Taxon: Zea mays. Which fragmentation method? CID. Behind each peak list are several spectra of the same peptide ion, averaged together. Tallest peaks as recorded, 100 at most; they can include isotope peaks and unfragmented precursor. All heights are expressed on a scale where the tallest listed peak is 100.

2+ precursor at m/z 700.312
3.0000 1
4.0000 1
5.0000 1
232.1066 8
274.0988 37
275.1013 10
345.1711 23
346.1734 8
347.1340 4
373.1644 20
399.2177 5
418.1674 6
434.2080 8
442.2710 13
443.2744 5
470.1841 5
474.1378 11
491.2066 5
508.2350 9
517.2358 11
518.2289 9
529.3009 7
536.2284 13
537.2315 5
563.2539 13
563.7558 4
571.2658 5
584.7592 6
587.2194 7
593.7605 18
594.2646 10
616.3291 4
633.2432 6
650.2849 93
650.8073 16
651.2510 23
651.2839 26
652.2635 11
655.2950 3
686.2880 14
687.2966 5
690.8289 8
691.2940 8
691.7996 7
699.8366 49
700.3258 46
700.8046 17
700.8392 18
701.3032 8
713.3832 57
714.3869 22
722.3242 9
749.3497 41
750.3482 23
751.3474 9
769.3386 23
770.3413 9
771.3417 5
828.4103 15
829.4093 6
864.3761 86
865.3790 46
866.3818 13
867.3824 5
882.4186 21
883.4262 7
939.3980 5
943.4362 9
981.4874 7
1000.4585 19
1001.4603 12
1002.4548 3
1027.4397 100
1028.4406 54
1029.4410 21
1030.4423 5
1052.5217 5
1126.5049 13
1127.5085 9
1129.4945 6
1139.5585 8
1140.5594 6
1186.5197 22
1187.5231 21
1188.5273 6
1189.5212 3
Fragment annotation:
- 274.0988: b3
- 275.1013: b3 isotope
- 345.1711: a4
- 346.1734: a4 isotope
- 373.1644: b4
- 434.2080: y3
- 508.2350: a5
- 536.2284: b5
- 537.2315: b5 isotope
- 563.2539: y4
- 633.2432: b6-H2O
- 650.2849: y5
- 651.2510: b6
- 651.2839: y5 isotope
- 652.2635: b6 isotope
- 691.2940: precursor-H2O++
- 691.7996: precursor-H2O++ isotope
- 749.3497: y6
- 750.3482: y6 isotope
- 751.3474: y6 2nd isotope
- 864.3761: y7
- 865.3790: y7 isotope
- 866.3818: y7 2nd isotope
- 867.3824: y7 3rd isotope
- 1027.4397: y8
- 1028.4406: y8 isotope
- 1029.4410: y8 2nd isotope
- 1030.4423: y8 3rd isotope
- 1126.5049: y9
- 1127.5085: y9 isotope
Likeliest peptide: TGDVYDVSEC(cam)VR
Certainty: 99%
Mods: carbamidomethylation on C10
Explained intensity: 54%
Backbone bonds with an ion: 7 of 11
Order not fixed by the main ion series: T1-D3, C10-R12